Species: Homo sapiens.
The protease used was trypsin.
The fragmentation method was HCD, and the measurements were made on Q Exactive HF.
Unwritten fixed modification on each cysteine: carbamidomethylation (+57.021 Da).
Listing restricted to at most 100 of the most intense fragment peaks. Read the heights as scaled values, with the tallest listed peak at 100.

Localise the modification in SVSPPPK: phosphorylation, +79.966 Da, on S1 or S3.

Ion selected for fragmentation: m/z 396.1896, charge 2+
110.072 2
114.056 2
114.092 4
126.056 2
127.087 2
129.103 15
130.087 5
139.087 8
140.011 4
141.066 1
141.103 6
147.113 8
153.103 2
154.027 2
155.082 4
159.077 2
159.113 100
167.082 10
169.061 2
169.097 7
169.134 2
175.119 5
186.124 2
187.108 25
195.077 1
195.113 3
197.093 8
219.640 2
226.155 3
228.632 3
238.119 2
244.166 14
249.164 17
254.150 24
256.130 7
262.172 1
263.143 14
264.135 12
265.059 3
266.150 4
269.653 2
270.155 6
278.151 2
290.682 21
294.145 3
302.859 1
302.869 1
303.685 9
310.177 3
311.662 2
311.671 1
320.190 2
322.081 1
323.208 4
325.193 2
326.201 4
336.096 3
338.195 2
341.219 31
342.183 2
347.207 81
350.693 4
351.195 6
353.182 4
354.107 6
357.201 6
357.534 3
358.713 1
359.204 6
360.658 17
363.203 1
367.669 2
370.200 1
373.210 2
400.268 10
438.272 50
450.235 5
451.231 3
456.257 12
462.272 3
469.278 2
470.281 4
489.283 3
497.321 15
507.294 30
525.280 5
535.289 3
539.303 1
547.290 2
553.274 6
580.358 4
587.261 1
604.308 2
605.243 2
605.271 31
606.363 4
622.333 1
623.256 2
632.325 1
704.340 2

The ion evidence from b2 at 187.108, y5 at 605.271 and y6 at 704.340 matches a modified S3 and not a modification on S1. Answer: S3 (SVS(+79.97)PPPK).

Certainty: 99%
Assigned peaks: a2 159.113; y4 438.272; y5 605.271; y3 341.219; y5-H3PO4 507.294; b2 187.108; y5-H3PO4^2 254.150; y1-H2O 129.103; y2 244.166; y6-H3PO4^2 303.685; y1 147.113; b3-H3PO4 256.130; b2-H2O 169.097; b3 354.107; b5-H3PO4 450.235; y1-NH3 130.087; b4-H3PO4 353.182; y3-H2O 323.208; y6-H3PO4 606.363; int S(+79.97)P 265.059; int PP 195.113; y2-H2O 226.155; b3-H2O 336.096; b6-H3PO4 547.290; y4^2 219.640; y6 704.340; y5-H2O 587.261